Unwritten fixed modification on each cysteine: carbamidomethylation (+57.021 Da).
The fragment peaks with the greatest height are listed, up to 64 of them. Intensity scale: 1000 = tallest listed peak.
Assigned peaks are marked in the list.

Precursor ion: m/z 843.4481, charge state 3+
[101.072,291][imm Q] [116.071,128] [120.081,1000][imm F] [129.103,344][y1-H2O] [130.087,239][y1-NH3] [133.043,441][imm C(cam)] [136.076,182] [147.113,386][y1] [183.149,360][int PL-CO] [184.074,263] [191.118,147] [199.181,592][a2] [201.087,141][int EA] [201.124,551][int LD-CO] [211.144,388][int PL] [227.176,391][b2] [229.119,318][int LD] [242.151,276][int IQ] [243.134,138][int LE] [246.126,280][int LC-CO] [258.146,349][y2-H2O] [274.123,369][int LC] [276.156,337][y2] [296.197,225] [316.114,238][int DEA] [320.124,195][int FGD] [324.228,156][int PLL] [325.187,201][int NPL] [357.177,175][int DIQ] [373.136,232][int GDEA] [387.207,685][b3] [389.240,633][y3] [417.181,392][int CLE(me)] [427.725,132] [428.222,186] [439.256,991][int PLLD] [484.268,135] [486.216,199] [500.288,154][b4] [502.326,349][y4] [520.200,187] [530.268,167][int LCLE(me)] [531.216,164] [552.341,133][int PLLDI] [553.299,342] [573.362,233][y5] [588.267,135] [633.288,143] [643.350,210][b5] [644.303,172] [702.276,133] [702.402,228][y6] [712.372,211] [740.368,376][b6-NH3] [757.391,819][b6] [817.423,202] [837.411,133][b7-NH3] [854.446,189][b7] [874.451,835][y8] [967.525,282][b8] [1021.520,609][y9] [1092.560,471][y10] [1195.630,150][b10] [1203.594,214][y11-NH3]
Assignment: LLCLE(me)NPLLDIQAFGDEALLEK
Match probability: 90%
PTMs: methylation on E5
Chemical formula: C114H186N26O36S
Theoretical neutral mass: 2527.3244 Da
Share of listed intensity explained: 84%
Backbone bonds with an ion: 17 of 21
Precursor neutral mass: 2527.322 Da
Residues whose order the peaks leave open: L9-D10, I11-Q12, G15-D16

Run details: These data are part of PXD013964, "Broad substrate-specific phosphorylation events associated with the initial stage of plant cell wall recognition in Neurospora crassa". Species: Neurospora crassa. Conditions of this sample: strain: FGSC 2489; genotype: wild type; medium: Vogel's salts, pre-grown on 2% sucrose; treatment: D-galacturonic acid + L-rhamnose; dose: 1 mM each; time: 2 minute. Digestion: trypsin. Spectra were acquired on Q Exactive.